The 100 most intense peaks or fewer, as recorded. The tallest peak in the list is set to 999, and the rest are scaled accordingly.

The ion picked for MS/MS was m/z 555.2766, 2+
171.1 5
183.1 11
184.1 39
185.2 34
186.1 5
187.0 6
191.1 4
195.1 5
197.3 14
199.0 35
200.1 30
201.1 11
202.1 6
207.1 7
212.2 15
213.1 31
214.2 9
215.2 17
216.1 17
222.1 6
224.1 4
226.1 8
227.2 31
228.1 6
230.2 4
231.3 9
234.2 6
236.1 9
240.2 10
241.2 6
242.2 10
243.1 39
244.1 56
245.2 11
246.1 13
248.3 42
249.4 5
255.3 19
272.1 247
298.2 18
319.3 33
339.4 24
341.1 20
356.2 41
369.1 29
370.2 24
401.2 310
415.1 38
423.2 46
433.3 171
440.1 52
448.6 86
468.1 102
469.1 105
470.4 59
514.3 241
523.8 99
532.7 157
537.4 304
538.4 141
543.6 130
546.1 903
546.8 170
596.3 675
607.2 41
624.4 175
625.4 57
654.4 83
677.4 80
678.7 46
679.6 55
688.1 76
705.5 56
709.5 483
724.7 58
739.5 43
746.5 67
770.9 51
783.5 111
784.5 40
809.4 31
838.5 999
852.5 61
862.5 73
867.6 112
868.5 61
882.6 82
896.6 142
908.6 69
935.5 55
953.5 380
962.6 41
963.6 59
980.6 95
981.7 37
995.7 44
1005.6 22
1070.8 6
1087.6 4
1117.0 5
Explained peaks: a2+ = 244.1, y2+ = 248.3, b2+ = 272.1, y3+ = 319.3, b3+ = 401.2, y4+ = 433.3, b4+ = 514.3, precursor-H2O++ = 546.1, y5+ = 596.3, b5+ = 677.4, y6+ = 709.5, y7+ = 838.5, b7+ = 862.5, y8+ = 953.5, b8+ = 963.6
Peptide candidates:
#1 [+57.0215]-VDELYNATK 85%
Modified residues: carbamidomethylation on the N-terminus
Elemental formula: C48H76N12O18
Share of listed intensity explained: 55%
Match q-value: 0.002
Protein: Superoxide dismutase [Mn/Fe] 1 (sodA, P0A0J1)
Organism: Staphylococcus aureus
Measured neutral mass: 1108.539 Da
Stretches of unproven order: none

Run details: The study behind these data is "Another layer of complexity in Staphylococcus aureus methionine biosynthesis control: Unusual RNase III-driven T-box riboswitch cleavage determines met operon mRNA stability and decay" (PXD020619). Organism: Staphylococcus aureus subsp. aureus str. Newman. Sample details: strain: Newman; material: cells; medium: chemically defined medium without methionine; treatment: methionine addition after methionine deprivation; dose: 10 mM methionine. Protease: trypsin. Fragments were measured at unit resolution, so match them within 0.5 m/z.